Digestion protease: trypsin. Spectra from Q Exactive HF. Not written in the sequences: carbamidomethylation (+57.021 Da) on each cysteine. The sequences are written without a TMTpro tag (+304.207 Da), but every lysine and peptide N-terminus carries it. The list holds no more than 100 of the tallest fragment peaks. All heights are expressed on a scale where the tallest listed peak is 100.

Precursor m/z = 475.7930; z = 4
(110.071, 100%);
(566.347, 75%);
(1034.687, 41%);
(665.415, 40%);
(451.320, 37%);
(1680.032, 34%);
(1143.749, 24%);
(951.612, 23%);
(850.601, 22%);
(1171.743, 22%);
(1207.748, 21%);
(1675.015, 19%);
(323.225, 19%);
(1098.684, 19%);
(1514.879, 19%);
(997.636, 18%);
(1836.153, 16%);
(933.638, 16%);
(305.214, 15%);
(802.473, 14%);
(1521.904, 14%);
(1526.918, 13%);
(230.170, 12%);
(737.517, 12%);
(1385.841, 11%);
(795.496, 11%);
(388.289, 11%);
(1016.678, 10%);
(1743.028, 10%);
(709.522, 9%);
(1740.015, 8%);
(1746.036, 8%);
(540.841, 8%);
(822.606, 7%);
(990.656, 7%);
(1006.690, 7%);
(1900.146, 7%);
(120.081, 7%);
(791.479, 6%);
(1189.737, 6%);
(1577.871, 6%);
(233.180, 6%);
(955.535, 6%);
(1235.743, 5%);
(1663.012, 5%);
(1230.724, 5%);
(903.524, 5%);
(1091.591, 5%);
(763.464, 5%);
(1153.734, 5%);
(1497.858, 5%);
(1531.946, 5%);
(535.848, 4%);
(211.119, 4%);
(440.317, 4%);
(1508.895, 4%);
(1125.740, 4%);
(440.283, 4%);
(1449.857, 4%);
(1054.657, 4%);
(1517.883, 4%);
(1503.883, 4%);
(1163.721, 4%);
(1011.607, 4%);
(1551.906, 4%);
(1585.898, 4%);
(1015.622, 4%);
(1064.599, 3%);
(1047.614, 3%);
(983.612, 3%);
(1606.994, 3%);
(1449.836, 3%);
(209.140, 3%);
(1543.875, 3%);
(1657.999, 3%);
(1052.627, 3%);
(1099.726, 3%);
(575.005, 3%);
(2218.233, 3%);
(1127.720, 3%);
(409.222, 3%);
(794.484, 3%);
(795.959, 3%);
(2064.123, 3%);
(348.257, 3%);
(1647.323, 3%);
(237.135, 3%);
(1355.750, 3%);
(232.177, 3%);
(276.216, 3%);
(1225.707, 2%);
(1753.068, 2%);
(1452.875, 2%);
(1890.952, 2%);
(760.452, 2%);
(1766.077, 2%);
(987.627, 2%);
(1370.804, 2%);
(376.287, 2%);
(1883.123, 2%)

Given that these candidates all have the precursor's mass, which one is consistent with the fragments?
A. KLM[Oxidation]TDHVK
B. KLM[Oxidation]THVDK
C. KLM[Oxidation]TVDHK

Answer: B
b and y ions that find a matching peak: 8 for A, 11 for B and 8 for C.

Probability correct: 0.99
Matched peaks: 110.071 -> imm(H); 305.214 -> tag ion; 451.320 -> y1; 540.841 -> b4-H2O^2; 566.347 -> y2; 665.415 -> y3; 709.522 -> a1; 737.517 -> b1; 802.473 -> y4; 822.606 -> a2; 850.601 -> b2; 903.524 -> y5; 933.638 -> b3-CH4SO; 997.636 -> b3; 1034.687 -> b4-CH4SO; 1098.684 -> b4; 1171.743 -> b5-CH4SO; 1207.748 -> a5; 1235.743 -> b5; 1385.841 -> b7-CH4SO; 1449.836 -> b7; 1900.146 -> precursor